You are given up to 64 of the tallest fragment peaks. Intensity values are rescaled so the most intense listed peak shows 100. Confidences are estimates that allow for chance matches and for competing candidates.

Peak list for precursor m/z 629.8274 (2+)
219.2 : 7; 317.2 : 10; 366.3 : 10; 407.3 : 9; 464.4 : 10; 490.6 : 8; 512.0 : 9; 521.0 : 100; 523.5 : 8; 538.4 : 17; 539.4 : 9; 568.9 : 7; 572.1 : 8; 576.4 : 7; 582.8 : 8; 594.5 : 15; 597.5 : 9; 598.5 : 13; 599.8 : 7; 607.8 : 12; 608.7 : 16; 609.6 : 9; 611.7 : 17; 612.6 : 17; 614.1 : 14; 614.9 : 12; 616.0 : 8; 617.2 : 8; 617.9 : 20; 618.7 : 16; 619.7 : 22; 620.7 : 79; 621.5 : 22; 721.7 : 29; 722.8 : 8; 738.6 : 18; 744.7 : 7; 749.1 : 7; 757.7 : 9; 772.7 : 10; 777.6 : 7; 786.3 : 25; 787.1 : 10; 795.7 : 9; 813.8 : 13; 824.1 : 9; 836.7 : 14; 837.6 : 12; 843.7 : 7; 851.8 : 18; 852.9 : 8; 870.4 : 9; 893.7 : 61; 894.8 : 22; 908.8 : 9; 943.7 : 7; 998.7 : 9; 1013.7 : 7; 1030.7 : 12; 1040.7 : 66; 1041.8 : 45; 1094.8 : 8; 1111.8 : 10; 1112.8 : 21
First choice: AFFGDGTVFAVK (prob. 99%)
Modified residues: none
Monoisotopic mass: 1257.6394 Da
Explained intensity: 51%
Bond coverage: 8 of 11
Stretches of unproven order: G6-V8, F9-A10
Identified fragments: b2 at 219.2 | b3 at 366.3 | y4 at 464.4 | y10²⁺ at 521.0 | b5 at 538.4 | y11²⁺ at 594.5 | p-H2O²⁺ at 620.7 | y7 at 721.7 | y7+i at 722.8 | b8-H2O at 777.6 | b8 at 795.7 | y8 at 836.7 | y9 at 893.7 | y9+i at 894.8 | b10 at 1013.7 | y10 at 1040.7 | y10+i at 1041.8 | b11-H2O at 1094.8 | b11 at 1112.8

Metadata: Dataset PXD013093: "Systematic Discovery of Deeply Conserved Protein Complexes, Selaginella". The analysed material came from Selaginella moellendorffii. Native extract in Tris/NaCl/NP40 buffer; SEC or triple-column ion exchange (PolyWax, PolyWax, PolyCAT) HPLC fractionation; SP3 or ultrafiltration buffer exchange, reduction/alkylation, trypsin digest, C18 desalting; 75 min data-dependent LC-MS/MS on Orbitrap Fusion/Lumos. The sample: run type: fraction series; material: green tissue; extract: native protein extract, size exclusion chromatography; fraction: SEC fraction 04. Enzyme used for proteolysis: trypsin. Instrument of acquisition: Orbitrap Fusion Lumos. MS2 resolution: low (0.5 m/z tolerance).